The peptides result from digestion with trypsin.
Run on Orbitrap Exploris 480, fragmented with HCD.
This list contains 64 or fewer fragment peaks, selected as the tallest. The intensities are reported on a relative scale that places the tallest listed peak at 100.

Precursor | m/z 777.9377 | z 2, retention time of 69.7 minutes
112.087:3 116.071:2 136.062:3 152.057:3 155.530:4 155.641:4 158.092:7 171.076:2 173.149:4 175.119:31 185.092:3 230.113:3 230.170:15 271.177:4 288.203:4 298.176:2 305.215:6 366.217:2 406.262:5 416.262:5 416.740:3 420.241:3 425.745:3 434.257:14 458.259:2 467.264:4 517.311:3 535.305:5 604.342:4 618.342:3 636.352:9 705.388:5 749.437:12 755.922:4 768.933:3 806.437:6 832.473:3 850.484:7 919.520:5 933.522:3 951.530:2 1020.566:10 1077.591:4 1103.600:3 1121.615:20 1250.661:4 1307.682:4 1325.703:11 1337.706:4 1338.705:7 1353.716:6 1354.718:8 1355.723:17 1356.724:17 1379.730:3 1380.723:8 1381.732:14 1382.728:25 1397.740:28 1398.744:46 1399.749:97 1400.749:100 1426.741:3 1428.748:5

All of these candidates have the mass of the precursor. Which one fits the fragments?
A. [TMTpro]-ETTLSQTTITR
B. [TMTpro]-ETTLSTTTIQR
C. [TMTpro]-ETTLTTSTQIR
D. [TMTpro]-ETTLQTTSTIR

The answer is C. A count of matched b and y ions gives 9 for A, 11 for B, 16 for C and 10 for D.

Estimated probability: 0.99
Fragment matches: 112.087 -> imm. R-NH3, 158.092 -> y1-NH3, 175.119 -> y1, 271.177 -> y2-NH3, 288.203 -> y2, 305.215 -> whole tag, 406.262 -> a1, 416.262 -> y3, 434.257 -> b1, 517.311 -> y4, 535.305 -> b2, 604.342 -> y5, 618.342 -> b3-H2O, 636.352 -> b3, 705.388 -> y6, 749.437 -> b4, 768.933 -> precursor-H2O^2, 806.437 -> y7, 832.473 -> b5-H2O, 850.484 -> b5, 919.520 -> y8, 933.522 -> b6-H2O, 951.530 -> b6, 1020.566 -> y9, 1103.600 -> y10-H2O, 1121.615 -> y10